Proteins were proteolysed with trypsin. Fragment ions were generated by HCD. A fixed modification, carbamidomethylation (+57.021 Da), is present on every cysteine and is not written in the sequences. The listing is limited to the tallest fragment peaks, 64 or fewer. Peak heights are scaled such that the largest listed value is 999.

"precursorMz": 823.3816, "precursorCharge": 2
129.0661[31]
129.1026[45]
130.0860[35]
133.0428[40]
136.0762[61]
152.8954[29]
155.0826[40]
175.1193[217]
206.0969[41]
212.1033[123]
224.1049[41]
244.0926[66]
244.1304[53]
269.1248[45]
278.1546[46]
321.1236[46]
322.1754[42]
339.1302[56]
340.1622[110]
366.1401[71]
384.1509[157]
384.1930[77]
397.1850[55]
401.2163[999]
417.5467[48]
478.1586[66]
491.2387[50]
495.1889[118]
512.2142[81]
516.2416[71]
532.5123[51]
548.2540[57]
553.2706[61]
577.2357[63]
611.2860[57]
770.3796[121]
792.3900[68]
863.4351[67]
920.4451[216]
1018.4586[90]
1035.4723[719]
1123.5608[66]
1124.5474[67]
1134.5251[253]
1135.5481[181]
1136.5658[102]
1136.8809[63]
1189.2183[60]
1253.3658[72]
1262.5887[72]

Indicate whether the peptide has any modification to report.
Yes - deamidation on N7.

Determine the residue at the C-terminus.
Arginine, i.e. R.

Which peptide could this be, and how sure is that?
{"DGPNQVN(+0.98)GALYDPER": 0.99}

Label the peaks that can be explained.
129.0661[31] GA internal
129.1026[45] ?
130.0860[35] ?
133.0428[40] ?
136.0762[61] imm. Y
152.8954[29] ?
155.0826[40] GP internal
175.1193[217] y1+
206.0969[41] ?
212.1033[123] PN internal
224.1049[41] ?
244.0926[66] N(+0.98)GA internal
244.1304[53] ?
269.1248[45] GPN internal
278.1546[46] ?
321.1236[46] ?
322.1754[42] ?
339.1302[56] ?
340.1622[110] PNQ internal
366.1401[71] b4-H2O+
384.1509[157] b4+
384.1930[77] y3-NH3+
397.1850[55] GPNQ internal
401.2163[999] y3+
417.5467[48] ?
478.1586[66] ?
491.2387[50] ?
495.1889[118] b5-NH3+
512.2142[81] b5+
516.2416[71] y4+
532.5123[51] ?
548.2540[57] ?
553.2706[61] ?
577.2357[63] ?
611.2860[57] b6+
770.3796[121] ?
792.3900[68] y6+
863.4351[67] y7+
920.4451[216] y8+
1018.4586[90] y9-NH3+
1035.4723[719] y9+
1123.5608[66] ?
1124.5474[67] ?
1134.5251[253] y10+
1135.5481[181] ?
1136.5658[102] ?
1136.8809[63] ?
1189.2183[60] ?
1253.3658[72] ?
1262.5887[72] y11+

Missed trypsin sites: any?
Count: 0.

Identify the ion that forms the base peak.
Peak at m/z 401.2163, assigned y3+: the last 3 residues (PER), charge 1+.